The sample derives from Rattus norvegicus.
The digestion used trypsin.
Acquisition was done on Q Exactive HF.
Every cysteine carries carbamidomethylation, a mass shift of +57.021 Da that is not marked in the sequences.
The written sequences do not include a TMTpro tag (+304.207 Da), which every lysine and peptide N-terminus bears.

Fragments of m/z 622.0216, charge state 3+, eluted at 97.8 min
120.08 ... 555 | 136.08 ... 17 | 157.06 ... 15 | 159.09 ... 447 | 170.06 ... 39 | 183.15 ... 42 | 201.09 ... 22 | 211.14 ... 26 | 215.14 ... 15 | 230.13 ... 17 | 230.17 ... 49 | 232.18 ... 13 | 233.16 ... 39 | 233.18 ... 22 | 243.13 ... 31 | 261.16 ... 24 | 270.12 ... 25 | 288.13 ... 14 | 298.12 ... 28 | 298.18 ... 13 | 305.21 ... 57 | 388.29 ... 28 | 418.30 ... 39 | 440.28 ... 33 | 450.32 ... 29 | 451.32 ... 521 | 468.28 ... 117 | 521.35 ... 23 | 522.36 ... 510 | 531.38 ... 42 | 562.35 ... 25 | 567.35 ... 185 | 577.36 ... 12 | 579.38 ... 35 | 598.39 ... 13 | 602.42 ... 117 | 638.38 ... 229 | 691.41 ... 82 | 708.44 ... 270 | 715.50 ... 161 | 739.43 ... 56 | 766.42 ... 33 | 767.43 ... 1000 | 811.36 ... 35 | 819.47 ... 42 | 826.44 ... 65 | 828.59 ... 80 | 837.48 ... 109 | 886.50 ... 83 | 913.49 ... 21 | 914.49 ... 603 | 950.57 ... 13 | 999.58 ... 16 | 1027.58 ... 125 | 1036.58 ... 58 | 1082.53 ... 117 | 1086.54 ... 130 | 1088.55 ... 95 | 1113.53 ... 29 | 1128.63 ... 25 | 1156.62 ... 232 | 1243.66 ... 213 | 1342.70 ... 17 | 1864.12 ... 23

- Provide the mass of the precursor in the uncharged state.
  1863.043 Da, calculated as (m/z − 1.00728) × 3.

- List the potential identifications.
  YVAEFLEWAK [secure]

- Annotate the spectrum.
  451.32 is y1 | 522.36 is y2 | 708.44 is y3 | 837.48 is y4 | 950.57 is y5 | 468.28 is b1 | 567.35 is b2 | 638.38 is b3 | 767.43 is b4 | 914.49 is b5 | 1027.58 is b6 | 1156.62 is b7 | 1342.70 is b8 | 691.41 is y3-17 | 819.47 is y4-18 | 440.28 is a1 | 739.43 is a4 | 886.50 is a5 | 999.58 is a6 | 1128.63 is a7 | 201.09 is int AE | 215.14 is int LE-28 | 233.16 is int FL-28 | 243.13 is int LE | 261.16 is int FL | 120.08 is immonium F | 136.08 is immonium Y | 159.09 is immonium W | 305.21 is intact tag

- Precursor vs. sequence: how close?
  Against the calculated m/z of 622.0215, the error is +0.1 ppm.

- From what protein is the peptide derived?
  Serine/threonine-protein kinase MRCK beta (Cdc42bpb, Q7TT49), residues 51 to 60.